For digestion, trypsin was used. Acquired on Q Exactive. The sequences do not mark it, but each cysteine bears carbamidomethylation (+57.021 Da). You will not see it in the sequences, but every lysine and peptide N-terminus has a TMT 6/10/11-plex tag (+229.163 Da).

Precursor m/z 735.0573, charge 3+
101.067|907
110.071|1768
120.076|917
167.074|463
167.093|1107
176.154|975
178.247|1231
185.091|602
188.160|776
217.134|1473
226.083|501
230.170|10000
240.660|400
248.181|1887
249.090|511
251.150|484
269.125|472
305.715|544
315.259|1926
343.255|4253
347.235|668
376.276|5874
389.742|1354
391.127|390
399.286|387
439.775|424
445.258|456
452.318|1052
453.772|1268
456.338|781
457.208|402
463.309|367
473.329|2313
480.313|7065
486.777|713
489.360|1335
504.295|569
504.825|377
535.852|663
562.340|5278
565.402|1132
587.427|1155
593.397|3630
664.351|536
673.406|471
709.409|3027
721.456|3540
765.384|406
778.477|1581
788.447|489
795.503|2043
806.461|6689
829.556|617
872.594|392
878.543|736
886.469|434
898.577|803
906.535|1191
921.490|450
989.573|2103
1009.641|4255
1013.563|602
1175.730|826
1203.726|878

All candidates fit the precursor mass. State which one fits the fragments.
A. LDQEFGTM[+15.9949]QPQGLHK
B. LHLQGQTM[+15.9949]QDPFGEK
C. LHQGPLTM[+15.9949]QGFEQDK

Pick B, LHLQGQTM[+15.9949]QDPFGEK.

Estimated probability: 99%
Marked peaks: y(1) = 376.276, y(3) = 562.340, y(4) = 709.409, y(5) = 806.461, y(6) = 921.490, b(1) = 343.255, b(2) = 480.313, b(2) 2+ = 240.660, b(3) = 593.397, b(4) = 721.456, b(5) = 778.477, b(5) 2+ = 389.742, b(6) = 906.535, b(6) 2+ = 453.772, b(7) 2+ = 504.295, y(5)-H2O = 788.447, b(6)-NH3 2+ = 445.258, b(7)-H2O = 989.573, a(1) = 315.259, a(2) = 452.318, a(3) = 565.402, a(6) = 878.543, internal-TM[+15.9949] = 249.090, internal-HL = 251.150, internal-M[+15.9949]QD = 391.127, Imm-H = 110.071, intact tag = 230.170